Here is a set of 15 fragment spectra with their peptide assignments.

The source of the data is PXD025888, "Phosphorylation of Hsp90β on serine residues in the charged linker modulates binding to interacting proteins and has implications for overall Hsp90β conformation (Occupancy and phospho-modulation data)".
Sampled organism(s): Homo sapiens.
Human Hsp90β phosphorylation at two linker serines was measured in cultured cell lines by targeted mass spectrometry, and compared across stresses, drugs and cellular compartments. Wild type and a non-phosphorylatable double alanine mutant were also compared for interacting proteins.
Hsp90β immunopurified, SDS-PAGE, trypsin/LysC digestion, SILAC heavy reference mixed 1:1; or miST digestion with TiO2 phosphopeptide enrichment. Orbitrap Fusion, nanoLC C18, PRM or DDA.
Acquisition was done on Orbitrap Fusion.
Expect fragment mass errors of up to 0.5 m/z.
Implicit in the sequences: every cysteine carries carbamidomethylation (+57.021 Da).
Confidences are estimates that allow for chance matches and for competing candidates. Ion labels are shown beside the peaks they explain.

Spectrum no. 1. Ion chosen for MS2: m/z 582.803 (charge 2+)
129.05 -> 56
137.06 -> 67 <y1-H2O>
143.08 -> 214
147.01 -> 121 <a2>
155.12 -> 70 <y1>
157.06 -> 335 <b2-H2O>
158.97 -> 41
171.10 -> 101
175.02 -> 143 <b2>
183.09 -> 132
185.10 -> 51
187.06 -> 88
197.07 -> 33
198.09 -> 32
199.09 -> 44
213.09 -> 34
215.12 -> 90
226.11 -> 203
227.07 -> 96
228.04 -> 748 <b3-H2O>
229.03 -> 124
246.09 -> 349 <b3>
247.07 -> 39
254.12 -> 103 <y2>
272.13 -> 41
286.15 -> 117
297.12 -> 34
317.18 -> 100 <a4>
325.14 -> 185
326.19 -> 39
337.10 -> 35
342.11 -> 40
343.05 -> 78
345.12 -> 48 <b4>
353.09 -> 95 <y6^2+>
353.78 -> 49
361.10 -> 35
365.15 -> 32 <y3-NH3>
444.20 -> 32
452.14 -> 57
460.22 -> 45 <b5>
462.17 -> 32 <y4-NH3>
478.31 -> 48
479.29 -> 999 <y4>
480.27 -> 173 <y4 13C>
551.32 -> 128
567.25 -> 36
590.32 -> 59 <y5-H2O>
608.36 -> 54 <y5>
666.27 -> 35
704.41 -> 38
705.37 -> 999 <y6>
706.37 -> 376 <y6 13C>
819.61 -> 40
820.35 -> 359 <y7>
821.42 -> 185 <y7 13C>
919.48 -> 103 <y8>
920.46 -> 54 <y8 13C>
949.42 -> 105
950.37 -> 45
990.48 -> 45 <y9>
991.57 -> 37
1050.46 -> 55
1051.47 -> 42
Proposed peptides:
#1 SSAVDPEPQVK[Label:13C(6)15N(2)] (prob. 99%)

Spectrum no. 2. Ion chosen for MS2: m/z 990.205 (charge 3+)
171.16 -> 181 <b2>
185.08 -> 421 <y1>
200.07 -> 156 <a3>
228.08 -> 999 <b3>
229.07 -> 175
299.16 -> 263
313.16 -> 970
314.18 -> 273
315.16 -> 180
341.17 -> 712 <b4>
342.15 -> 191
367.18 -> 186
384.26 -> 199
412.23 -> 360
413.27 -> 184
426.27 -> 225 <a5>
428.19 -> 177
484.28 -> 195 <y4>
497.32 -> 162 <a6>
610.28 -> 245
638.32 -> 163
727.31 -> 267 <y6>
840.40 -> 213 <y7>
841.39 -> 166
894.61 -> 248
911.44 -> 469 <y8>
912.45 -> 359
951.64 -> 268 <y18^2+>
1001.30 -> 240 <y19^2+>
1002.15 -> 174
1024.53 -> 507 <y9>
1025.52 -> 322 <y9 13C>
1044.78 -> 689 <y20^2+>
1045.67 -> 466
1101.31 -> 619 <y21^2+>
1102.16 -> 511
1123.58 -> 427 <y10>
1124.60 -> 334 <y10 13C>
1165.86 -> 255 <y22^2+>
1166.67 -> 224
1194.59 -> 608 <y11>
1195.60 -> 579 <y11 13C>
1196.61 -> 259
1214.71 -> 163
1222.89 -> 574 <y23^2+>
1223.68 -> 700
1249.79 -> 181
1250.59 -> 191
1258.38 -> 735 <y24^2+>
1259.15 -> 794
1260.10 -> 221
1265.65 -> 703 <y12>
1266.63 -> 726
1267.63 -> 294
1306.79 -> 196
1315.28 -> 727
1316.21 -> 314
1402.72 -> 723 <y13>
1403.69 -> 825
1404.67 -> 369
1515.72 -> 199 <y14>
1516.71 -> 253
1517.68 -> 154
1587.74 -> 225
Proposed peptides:
#1 IGGILANELSVDEAALHAAVIAINEAIDR[Label:13C(6)15N(4)] (prob. 99%)

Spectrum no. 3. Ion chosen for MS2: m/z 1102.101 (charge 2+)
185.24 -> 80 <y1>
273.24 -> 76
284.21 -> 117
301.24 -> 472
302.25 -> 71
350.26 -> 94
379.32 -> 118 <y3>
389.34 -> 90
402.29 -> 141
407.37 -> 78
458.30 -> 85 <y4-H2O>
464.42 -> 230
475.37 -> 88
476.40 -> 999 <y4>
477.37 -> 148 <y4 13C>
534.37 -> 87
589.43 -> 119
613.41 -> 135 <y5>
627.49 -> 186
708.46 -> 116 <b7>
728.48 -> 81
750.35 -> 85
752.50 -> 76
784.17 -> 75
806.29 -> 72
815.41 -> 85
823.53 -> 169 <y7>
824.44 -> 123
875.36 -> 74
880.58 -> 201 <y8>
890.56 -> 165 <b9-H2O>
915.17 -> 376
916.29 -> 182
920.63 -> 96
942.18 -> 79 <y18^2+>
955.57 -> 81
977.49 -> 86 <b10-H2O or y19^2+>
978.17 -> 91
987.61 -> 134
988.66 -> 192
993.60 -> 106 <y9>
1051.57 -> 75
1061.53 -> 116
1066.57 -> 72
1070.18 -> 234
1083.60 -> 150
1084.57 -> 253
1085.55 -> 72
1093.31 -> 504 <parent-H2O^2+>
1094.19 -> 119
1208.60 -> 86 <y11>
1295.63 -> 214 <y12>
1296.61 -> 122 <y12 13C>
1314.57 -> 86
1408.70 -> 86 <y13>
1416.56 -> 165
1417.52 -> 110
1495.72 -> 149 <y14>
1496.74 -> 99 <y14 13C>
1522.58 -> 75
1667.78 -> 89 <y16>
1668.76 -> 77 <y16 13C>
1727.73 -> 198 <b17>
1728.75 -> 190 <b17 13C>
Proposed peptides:
#1 K[Label:13C(6)15N(2)]LASQGDSISSQLGPIHPPPR[Label:13C(6)15N(4)] (prob. 99%)

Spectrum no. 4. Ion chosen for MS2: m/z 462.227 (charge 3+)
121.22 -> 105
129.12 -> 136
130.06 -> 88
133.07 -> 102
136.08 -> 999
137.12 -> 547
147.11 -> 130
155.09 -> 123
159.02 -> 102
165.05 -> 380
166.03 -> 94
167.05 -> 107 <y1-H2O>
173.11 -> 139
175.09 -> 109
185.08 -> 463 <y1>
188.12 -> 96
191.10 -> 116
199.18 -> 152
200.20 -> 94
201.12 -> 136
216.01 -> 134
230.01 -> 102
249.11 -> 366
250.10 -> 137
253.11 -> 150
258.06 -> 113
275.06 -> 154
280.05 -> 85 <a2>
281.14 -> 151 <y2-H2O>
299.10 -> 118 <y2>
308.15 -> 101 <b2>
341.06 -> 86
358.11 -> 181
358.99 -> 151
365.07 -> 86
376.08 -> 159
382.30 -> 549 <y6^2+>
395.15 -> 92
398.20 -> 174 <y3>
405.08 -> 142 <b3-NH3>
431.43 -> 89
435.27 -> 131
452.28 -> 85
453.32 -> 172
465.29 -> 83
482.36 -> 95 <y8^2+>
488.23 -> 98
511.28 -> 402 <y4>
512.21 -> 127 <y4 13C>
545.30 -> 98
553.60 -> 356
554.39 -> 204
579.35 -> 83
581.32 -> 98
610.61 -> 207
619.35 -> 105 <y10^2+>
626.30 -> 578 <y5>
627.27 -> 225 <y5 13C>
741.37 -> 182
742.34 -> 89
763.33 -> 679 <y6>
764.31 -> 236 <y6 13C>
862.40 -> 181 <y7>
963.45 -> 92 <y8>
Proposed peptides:
#1 FCNTVHDIVNR[Label:13C(6)15N(4)] (prob. 99%)

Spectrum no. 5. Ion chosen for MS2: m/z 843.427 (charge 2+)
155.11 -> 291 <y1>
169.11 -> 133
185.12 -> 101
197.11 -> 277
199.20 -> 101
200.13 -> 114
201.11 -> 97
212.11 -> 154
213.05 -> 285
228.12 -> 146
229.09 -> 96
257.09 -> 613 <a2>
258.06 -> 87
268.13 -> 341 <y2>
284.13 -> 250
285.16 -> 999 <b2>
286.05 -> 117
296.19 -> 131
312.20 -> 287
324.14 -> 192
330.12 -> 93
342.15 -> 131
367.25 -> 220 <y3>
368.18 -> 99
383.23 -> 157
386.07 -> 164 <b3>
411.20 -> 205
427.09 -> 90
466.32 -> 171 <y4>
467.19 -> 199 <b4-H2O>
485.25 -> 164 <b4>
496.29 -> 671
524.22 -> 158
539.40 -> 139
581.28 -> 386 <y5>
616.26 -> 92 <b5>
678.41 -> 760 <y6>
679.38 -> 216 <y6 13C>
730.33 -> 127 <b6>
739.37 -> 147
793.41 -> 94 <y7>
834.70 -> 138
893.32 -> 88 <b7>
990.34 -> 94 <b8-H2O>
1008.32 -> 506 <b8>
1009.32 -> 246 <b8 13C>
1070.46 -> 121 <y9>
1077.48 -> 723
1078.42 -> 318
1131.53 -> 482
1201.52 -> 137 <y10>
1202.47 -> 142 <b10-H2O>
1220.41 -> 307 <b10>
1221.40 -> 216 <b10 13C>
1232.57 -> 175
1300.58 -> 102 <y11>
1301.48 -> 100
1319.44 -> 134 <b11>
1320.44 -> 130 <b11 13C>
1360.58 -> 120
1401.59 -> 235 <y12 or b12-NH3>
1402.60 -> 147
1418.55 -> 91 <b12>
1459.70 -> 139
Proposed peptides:
#1 HFTVMNYDPDVVLK[Label:13C(6)15N(2)] (prob. 99%)

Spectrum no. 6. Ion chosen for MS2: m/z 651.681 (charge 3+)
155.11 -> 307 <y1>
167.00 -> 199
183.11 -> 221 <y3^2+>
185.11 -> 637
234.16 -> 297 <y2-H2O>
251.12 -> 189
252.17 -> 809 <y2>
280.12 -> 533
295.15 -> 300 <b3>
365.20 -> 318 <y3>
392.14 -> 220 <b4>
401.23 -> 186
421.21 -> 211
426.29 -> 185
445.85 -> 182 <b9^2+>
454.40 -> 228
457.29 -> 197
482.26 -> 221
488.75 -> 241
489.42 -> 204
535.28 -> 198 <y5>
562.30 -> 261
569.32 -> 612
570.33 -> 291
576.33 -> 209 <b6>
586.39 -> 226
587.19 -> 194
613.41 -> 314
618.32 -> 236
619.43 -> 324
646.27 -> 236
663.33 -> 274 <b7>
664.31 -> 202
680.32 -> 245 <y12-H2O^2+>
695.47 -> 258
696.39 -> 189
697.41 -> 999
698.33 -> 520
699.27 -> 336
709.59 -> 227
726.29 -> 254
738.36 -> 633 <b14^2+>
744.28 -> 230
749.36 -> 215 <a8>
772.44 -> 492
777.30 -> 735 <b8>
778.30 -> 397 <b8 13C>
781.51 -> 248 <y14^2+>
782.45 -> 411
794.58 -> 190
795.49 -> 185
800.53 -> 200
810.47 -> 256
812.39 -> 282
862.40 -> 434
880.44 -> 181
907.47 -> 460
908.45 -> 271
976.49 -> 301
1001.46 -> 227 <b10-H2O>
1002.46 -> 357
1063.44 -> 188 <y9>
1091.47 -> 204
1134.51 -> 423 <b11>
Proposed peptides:
#1 R[Label:13C(6)15N(4)]GAPPSSNIEDFHGLLPK[Label:13C(6)15N(2)] (prob. 99%)

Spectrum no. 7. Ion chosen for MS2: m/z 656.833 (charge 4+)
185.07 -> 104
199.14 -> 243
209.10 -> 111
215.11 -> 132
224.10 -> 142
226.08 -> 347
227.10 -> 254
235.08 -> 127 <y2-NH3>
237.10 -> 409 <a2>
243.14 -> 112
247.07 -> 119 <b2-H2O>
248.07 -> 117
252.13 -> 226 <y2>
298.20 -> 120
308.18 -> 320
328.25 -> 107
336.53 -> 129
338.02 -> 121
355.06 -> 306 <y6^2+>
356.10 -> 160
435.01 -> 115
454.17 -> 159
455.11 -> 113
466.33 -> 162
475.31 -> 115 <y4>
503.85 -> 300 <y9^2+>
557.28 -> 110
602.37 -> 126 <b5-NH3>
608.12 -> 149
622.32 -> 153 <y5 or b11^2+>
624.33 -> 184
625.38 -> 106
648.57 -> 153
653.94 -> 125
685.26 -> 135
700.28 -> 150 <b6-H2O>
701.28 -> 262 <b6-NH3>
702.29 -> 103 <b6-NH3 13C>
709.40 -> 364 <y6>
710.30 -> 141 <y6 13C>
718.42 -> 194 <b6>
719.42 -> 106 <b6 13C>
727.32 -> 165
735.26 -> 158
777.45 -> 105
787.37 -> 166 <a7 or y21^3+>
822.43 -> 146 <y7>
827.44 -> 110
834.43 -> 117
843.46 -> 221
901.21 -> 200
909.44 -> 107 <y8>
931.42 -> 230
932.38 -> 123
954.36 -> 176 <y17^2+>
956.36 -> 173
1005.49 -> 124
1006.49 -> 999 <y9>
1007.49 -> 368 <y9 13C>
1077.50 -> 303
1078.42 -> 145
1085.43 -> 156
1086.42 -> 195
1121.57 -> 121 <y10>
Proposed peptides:
#1 QK[Label:13C(6)15N(2)]PQEVPQENGMEDPSISFSK[Label:13C(6)15N(2)]PK[Label:13C(6)15N(2)] (prob. 99%)

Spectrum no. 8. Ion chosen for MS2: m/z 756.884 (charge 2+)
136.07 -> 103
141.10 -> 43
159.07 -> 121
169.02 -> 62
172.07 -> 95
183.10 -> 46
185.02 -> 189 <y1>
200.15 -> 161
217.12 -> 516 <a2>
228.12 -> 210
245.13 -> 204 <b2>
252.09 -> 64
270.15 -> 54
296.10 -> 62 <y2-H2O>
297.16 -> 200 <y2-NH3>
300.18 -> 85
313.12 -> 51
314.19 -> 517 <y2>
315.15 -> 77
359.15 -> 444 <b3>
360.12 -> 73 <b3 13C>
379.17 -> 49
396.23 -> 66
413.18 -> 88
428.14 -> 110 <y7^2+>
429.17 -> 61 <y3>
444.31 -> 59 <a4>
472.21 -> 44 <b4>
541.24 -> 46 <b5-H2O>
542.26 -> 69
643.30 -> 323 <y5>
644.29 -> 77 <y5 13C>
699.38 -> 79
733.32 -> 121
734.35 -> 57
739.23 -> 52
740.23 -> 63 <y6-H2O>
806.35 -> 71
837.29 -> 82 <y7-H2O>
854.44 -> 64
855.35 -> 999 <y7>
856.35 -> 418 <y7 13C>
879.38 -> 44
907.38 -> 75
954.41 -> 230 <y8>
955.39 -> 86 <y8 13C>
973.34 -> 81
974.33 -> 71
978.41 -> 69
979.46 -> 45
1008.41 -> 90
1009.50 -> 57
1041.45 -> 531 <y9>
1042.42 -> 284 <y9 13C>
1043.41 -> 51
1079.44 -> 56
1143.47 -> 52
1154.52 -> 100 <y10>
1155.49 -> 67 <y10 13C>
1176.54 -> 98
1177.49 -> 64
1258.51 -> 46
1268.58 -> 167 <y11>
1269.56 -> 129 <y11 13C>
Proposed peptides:
#1 MINLSVPDTIDER[Label:13C(6)15N(4)] (prob. 99%)

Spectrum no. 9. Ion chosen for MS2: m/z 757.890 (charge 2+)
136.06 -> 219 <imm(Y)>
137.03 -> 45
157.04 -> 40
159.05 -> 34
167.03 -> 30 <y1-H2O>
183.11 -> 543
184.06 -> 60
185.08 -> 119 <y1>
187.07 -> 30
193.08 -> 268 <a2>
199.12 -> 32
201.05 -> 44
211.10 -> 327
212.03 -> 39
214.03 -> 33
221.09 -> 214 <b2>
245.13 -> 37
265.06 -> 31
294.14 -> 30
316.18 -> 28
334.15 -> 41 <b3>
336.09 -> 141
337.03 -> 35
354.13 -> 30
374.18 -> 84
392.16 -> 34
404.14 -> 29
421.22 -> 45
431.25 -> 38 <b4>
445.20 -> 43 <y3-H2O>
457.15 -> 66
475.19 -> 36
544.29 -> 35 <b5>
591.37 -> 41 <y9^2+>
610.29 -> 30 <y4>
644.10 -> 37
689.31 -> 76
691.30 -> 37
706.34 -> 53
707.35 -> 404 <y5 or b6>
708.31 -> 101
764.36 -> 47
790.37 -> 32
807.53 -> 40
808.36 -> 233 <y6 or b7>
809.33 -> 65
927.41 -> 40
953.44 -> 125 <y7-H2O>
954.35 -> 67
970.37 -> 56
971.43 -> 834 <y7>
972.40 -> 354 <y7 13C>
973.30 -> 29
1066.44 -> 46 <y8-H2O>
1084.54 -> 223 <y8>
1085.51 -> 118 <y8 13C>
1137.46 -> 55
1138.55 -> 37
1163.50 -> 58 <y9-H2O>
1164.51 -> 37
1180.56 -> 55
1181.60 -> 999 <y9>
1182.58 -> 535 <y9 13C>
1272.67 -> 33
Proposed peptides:
#1 GYIPIYTPFFMR[Label:13C(6)15N(4)] (prob. 99%)

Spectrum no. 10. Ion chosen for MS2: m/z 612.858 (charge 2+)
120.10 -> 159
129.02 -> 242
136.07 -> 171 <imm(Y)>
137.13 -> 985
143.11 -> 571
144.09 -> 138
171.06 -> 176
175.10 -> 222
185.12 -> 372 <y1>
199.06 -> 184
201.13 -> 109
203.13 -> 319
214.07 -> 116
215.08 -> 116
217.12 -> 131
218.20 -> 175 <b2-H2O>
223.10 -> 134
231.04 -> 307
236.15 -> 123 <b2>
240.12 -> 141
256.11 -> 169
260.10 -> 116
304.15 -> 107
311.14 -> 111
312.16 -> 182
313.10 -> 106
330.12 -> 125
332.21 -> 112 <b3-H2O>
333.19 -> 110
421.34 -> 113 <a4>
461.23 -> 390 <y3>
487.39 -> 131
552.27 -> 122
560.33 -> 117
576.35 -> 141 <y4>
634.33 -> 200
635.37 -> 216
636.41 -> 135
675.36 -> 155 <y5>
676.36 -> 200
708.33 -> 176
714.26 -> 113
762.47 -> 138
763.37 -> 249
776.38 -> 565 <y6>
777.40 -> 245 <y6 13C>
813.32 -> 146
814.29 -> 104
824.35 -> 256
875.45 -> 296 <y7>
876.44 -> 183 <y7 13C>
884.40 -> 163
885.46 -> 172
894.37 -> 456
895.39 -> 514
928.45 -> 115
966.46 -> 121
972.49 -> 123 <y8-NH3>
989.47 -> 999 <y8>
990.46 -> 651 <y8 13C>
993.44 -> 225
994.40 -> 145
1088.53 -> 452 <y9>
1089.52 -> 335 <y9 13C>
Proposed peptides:
#1 K[Label:13C(6)15N(2)]VNVTVDYIR[Label:13C(6)15N(4)] (prob. 99%)

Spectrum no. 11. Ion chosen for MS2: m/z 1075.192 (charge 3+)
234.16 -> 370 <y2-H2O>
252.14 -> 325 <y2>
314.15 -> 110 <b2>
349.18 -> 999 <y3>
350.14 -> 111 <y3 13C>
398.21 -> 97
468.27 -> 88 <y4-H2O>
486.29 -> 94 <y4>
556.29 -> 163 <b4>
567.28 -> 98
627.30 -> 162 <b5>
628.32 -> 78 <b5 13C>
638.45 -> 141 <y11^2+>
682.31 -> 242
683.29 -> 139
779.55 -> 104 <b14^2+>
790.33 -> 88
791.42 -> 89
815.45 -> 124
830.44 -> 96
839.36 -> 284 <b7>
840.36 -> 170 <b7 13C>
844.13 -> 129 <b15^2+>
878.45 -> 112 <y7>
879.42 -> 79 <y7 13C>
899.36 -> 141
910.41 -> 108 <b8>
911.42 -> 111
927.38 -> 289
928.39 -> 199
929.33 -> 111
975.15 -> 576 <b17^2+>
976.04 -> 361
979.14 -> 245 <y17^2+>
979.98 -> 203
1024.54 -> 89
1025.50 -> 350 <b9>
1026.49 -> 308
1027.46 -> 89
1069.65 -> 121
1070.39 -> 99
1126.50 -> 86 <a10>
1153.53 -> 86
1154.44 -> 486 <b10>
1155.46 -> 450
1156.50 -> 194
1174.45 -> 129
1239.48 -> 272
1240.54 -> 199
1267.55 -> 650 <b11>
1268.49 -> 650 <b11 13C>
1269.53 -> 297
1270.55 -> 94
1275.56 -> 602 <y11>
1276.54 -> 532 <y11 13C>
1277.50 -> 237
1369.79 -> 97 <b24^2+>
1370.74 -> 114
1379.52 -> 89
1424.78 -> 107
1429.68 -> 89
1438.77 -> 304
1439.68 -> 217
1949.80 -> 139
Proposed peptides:
#1 FR[Label:13C(6)15N(4)]LEAPDADELPK[Label:13C(6)15N(2)]GEFDPGQDTYQHPPK[Label:13C(6)15N(2)] (prob. 99%)

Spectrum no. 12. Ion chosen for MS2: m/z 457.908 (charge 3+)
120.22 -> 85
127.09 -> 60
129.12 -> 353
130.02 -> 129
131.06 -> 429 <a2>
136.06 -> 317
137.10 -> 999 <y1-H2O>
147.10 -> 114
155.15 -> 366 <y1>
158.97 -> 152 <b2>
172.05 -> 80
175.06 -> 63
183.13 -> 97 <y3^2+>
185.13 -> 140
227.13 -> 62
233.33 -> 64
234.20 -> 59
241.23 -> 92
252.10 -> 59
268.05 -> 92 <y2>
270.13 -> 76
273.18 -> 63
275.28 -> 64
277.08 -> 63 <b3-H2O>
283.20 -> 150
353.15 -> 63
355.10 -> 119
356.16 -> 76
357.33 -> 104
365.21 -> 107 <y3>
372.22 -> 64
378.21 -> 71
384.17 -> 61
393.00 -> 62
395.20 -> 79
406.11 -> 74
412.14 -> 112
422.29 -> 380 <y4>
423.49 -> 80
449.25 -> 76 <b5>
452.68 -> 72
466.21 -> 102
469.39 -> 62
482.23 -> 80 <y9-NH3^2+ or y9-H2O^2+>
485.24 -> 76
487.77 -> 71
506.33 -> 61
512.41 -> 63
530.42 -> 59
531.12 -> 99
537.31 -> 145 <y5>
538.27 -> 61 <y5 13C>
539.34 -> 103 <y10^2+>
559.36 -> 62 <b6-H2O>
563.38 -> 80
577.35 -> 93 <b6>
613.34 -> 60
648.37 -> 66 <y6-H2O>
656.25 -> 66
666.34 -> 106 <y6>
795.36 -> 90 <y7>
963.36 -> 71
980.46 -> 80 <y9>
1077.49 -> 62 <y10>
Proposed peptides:
#1 SAK[Label:13C(6)15N(2)]PGQEEDGPLK[Label:13C(6)15N(2)] (prob. 99%)

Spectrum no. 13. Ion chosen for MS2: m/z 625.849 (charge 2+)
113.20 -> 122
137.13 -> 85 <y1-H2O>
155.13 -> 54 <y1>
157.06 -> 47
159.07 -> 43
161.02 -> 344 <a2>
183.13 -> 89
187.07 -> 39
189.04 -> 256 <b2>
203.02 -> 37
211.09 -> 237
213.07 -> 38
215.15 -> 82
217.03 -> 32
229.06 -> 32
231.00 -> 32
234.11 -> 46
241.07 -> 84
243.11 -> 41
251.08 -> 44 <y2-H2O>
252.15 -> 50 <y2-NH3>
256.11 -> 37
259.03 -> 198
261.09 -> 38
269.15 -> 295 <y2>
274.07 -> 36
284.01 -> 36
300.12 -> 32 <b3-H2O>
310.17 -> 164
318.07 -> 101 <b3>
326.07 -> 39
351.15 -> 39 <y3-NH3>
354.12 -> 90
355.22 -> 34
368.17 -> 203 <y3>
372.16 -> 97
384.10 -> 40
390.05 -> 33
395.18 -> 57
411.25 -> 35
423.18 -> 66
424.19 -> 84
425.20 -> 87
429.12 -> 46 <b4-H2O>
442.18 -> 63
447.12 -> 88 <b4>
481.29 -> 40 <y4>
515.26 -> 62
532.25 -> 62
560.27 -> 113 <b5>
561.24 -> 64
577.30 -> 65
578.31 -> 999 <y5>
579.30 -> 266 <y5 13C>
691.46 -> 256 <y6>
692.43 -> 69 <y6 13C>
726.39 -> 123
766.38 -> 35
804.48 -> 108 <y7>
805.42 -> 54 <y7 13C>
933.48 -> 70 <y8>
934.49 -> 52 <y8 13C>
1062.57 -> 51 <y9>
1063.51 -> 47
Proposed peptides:
#1 GMEELIPLVNK[Label:13C(6)15N(2)] (prob. 99%)

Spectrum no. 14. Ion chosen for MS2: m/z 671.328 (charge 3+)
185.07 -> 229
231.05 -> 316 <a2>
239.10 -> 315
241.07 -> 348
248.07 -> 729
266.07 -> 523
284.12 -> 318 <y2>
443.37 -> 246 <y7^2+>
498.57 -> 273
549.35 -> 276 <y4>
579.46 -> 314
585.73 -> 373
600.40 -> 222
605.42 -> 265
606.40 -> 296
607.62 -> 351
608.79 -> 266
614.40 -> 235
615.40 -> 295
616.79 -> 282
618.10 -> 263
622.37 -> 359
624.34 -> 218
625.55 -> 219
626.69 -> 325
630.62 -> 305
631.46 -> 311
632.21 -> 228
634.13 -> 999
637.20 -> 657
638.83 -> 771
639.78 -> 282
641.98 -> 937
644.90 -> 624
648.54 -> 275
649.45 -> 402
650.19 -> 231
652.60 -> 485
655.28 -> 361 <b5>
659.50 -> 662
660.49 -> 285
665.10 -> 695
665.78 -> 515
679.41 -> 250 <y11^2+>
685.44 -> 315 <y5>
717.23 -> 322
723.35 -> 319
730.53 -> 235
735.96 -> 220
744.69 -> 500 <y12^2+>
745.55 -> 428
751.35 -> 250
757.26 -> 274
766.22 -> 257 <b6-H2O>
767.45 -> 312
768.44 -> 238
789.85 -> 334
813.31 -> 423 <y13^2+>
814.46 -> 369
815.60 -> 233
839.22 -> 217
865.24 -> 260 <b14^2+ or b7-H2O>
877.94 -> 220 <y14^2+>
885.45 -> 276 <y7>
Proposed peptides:
#1 EEEK[Label:13C(6)15N(2)]MEVDEAEK[Label:13C(6)15N(2)]K[Label:13C(6)15N(2)]EEK[Label:13C(6)15N(2)] (prob. 99%)

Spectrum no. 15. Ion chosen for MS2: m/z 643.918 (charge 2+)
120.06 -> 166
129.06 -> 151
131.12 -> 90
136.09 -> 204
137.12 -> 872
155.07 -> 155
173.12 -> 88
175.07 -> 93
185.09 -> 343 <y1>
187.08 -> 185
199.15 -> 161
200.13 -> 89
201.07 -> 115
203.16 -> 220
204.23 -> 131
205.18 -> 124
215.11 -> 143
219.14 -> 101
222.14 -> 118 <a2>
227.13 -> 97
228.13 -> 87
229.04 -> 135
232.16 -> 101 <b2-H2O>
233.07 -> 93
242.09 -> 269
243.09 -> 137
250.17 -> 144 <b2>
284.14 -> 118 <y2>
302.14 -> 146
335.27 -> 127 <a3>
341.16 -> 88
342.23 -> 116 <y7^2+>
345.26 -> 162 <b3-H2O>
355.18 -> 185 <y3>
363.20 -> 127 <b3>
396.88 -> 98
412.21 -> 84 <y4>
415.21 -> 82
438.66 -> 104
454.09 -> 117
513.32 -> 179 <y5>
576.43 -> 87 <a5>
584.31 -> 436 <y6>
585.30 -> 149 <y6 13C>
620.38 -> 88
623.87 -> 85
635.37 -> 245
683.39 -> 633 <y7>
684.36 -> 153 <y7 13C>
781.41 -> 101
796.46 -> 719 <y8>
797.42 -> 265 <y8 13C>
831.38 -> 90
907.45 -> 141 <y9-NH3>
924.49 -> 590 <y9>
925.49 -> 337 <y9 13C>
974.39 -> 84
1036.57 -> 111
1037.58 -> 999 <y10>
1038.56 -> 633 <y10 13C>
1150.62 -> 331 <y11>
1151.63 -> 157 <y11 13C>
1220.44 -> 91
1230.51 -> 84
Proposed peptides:
#1 K[Label:13C(6)15N(2)]ILQLVATGAVR[Label:13C(6)15N(4)] (prob. 99%)